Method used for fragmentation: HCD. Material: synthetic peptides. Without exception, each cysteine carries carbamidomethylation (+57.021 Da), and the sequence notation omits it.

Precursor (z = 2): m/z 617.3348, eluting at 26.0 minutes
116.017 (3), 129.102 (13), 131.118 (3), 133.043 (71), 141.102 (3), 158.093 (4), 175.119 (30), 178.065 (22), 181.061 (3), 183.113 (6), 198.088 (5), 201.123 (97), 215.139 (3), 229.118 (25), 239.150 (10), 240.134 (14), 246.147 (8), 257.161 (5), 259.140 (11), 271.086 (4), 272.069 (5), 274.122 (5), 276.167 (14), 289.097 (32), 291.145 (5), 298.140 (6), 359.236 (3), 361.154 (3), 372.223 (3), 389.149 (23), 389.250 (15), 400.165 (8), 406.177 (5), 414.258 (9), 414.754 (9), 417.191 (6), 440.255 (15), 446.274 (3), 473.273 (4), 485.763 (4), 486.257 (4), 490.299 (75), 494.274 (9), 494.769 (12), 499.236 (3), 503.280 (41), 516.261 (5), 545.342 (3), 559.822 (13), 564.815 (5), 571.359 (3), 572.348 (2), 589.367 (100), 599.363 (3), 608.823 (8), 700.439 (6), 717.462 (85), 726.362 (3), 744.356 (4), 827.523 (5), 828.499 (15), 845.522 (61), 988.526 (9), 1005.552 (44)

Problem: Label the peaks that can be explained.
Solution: 175.119 y1; 276.167 y2; 389.250 y3; 490.299 y4; 589.367 y5; 717.462 y6; 359.236 y6^2+; 845.522 y7; 1005.552 y8; 503.280 y8^2+; 559.822 y9^2+; 229.118 b2; 389.149 b3; 158.093 y1-17; 259.140 y2-17; 372.223 y3-17; 473.273 y4-17; 571.359 y5-18; 700.439 y6-17; 828.499 y7-17; 414.258 y7-18^2+; 414.754 y7-17^2+; 988.526 y8-17; 494.274 y8-18^2+; 494.769 y8-17^2+; 726.362 b6-18; 201.123 a2; 361.154 a3; 608.823 precursor-17^2+; 215.139 int(TL); 257.161 int(QK); 274.122 int(LC); 289.097 int(CQ); 417.191 int(CQK); 516.261 int(CQKV); 133.043 immonium C(cam)

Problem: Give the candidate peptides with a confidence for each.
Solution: DLCQKVTLTR
Certainty: very high

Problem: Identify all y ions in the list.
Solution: y1, y2, y3, y4, y5, y6, y7, y8 and y9.

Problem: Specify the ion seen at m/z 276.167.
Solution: mz=276.167; ion=y2; description=the last 2 residues (TR), charge 1+